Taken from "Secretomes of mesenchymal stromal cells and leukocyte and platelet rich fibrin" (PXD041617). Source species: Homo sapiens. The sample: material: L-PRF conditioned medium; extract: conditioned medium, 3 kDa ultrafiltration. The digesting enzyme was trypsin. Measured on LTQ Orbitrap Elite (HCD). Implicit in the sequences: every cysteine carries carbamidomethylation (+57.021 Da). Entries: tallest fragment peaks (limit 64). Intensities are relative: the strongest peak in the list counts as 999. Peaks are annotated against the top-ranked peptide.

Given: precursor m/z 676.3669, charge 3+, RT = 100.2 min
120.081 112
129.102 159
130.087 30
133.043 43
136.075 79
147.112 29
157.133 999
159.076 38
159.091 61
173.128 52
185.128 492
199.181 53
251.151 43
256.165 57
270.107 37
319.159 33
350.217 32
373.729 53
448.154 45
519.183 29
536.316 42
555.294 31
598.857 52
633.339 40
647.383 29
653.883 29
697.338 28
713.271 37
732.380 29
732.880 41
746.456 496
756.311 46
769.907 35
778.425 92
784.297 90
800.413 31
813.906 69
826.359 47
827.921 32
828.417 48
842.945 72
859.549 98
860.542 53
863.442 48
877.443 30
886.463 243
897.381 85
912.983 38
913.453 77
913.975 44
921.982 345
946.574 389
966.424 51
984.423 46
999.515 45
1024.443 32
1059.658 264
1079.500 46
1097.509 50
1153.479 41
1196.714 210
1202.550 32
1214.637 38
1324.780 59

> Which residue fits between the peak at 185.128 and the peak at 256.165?
The distance between the peaks is 71.037, which fits the residue mass of alanine (A), 71.037.

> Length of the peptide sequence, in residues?
Peptide length = 18 residues.

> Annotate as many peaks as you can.
y4 at 536.316, y6 +PL at 746.456, y6^2+ at 373.729, y7 +L at 859.549, y8 +S at 946.574, y9 +L at 1059.658, y10 +H at 1196.714, y10^2+ at 598.857, y11 +Q at 1324.780, y13^2+ +CA at 778.425, y14^2+ +E at 842.945, y15^2+ +S at 886.463, y16^2+ +A at 921.982, b2 +AL at 185.128, b3 +A at 256.165, y11-H2O^2+ at 653.883, y13-NH3^2+ at 769.907, y16-H2O^2+ at 912.983, a2 at 157.133, int(AS) at 159.076, int(HL) at 251.151, Imm-C(cam) at 133.043, Imm-Y at 136.075

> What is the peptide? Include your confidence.
ALASECAQHLSLPLRYVV [99%]

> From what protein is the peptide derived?
Peptidoglycan recognition protein 1 (PGLYRP1, O75594), residues 41 to 58.